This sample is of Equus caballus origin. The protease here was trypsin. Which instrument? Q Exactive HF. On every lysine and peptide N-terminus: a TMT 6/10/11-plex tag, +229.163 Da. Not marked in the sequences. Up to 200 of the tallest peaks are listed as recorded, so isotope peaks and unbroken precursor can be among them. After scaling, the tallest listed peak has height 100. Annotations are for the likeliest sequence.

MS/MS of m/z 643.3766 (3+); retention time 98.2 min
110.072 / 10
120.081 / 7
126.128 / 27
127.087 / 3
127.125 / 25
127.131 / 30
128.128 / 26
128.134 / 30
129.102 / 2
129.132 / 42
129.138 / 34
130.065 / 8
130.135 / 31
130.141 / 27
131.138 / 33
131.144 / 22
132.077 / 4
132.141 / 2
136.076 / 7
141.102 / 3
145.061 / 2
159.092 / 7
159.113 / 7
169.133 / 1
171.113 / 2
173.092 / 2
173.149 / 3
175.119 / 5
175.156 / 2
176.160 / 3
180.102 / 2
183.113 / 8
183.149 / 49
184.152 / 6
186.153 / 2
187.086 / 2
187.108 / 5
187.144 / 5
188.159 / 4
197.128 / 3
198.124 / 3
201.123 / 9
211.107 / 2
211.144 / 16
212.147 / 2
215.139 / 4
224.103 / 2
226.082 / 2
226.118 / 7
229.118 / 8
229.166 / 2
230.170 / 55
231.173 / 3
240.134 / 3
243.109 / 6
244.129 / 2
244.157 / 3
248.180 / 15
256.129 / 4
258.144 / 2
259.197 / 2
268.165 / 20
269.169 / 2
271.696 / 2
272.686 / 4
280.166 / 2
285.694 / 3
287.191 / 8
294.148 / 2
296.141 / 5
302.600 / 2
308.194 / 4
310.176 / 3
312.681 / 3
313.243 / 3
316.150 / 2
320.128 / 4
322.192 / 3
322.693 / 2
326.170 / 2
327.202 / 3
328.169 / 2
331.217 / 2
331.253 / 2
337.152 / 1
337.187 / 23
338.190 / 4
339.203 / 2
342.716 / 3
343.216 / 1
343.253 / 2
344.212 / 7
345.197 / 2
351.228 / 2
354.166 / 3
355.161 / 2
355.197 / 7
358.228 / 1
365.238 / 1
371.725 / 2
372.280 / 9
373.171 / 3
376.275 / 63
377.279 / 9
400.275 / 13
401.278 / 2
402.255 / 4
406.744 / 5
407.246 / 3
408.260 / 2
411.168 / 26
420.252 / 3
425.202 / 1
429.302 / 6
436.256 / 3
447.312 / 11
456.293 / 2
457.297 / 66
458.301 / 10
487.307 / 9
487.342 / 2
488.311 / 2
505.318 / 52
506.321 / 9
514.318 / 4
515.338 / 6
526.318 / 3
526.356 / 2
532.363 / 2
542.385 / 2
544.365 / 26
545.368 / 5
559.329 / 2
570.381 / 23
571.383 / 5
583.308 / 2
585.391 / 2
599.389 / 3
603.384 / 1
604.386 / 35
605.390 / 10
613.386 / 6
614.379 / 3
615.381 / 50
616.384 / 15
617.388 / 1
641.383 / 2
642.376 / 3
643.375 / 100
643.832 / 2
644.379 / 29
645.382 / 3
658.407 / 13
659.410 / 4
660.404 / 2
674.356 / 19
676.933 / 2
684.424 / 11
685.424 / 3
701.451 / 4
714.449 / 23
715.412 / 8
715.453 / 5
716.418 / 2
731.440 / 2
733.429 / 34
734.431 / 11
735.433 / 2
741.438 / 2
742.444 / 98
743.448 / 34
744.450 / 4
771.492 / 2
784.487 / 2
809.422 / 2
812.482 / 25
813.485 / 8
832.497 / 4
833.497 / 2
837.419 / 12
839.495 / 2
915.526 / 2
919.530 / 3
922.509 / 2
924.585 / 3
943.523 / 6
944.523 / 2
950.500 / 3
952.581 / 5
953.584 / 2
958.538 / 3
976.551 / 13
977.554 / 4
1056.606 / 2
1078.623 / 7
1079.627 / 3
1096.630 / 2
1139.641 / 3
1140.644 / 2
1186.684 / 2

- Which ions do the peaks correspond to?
  376.275: y1 | 505.318: y2 | 604.386: y3 | 733.429: y4 | 832.497: y5 | 919.530: y6 | 976.551: y7 | 1186.684: y9 | 287.191: b1 | 400.275: b2 | 457.297: b3 | 742.444: b5 | 839.495: b6 | 952.581: b7 | 1096.630: b9 | 487.307: y2-H2O | 244.157: y2-H2O^2 | 715.412: y4-H2O | 958.538: y7-H2O | 1078.623: b9-H2O | 259.197: a1 | 372.280: a2 | 429.302: a3 | 714.449: a5 | 924.585: a7 | 643.375: p^3 | 145.061: int. GS | 159.113: int. SV-CO | 169.133: int. VP-CO | 171.113: int. IG | 183.149: int. PI-CO | 187.108: int. SV | 197.128: int. VP | 201.123: int. VE-CO | 211.107: int. VE-H2O | 211.144: int. PI | 226.118: int. GSV-H2O | 229.118: int. VE | 240.134: int. IGS-H2O | 244.129: int. GSV | 258.144: int. IGS | 268.165: int. PIG | 316.150: int. SVE | 355.197: int. PIGS | 373.171: int. GSVE | 583.308: int. PIGSVE | 159.092: immonium W | 230.170: intact tag | 126.128: tag reporter | 127.125: tag reporter | 127.131: tag reporter | 128.128: tag reporter | 128.134: tag reporter | 129.132: tag reporter | 129.138: tag reporter | 130.135: tag reporter | 130.141: tag reporter | 131.138: tag reporter | 131.144: tag reporter | 132.141: tag reporter isotope | 184.152: int. PI-CO isotope | 212.147: int. PI isotope | 231.173: intact tag isotope | 269.169: int. PIG isotope | 377.279: y1 isotope | 401.278: b2 isotope | 458.301: b3 isotope | 488.311: y2-H2O isotope | 506.321: y2 isotope | 605.390: y3 isotope | 715.453: a5 isotope | 716.418: y4-H2O isotope | 734.431: y4 isotope | 735.433: y4 2nd isotope | 743.448: b5 isotope | 744.450: b5 2nd isotope | 833.497: y5 isotope | 953.584: b7 isotope | 977.554: y7 isotope | 1079.627: b9-H2O isotope

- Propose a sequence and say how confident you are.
  GIGWVPIGSVEVEK (99%)

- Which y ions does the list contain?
  y1, y2, y3, y4, y5, y6, y7 and y9.

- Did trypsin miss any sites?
  Count: 0.

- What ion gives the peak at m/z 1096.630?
  The peak at m/z 1096.630 is b9: the first 9 residues (GIGWVPIGS), charge 1+.

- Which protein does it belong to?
  Nebulin (NEB, F6U1P4), residues 3875 to 3888.